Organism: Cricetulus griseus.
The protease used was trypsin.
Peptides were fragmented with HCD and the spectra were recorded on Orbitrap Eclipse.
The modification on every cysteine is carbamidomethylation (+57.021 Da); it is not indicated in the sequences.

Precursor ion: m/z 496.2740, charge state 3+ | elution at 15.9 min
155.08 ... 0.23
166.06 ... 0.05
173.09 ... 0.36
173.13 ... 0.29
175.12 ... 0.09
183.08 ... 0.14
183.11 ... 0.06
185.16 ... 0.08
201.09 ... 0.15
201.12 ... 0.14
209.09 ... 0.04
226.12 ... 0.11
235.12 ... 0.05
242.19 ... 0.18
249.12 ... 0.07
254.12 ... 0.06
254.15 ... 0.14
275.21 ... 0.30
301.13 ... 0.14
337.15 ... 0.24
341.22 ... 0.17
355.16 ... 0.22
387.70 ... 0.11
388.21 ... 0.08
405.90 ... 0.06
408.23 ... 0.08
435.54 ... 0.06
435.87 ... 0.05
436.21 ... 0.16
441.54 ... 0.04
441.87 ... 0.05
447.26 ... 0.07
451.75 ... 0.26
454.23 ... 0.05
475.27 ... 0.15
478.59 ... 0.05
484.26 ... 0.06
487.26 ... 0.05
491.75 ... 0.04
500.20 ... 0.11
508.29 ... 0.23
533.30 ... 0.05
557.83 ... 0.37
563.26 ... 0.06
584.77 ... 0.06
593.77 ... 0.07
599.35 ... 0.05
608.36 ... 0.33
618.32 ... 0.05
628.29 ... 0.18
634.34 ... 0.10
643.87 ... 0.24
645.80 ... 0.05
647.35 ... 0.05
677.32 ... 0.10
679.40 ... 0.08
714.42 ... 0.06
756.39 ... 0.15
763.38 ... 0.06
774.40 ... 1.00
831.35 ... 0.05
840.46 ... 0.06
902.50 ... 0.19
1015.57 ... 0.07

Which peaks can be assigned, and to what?
173.09 (a(2)) | 173.13 (TV-CO internal) | 183.08 (b(2)-H2O) | 183.11 (TV-H2O internal) | 201.09 (b(2)) | 201.12 (TV internal) | 242.19 (IK internal) | 254.12 (b(3)-H2O) | 275.21 (y(2)) | 355.16 (b(4)-H2O) | 387.70 (y(7)²⁺) | 447.26 (y(4)) | 451.75 (y(8)²⁺) | 454.23 (b(5)-H2O) | 500.20 (PTEGD internal) | 508.29 (y(9)²⁺) | 557.83 (y(10)²⁺) | 599.35 (y(11)-H2O²⁺) | 608.36 (y(11)²⁺) | 628.29 (PTEGDK internal) | 643.87 (y(12)²⁺) | 679.40 (y(13)²⁺) | 756.39 (y(7)-H2O) | 774.40 (y(7)) | 902.50 (y(8)) | 1015.57 (y(9))

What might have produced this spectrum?
EAATVIKPTEGDKK, 99%

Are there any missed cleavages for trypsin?
missed=1; after K13.

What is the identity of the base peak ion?
m/z 774.40 is y(7): the last 7 residues (PTEGDKK), charge 1+.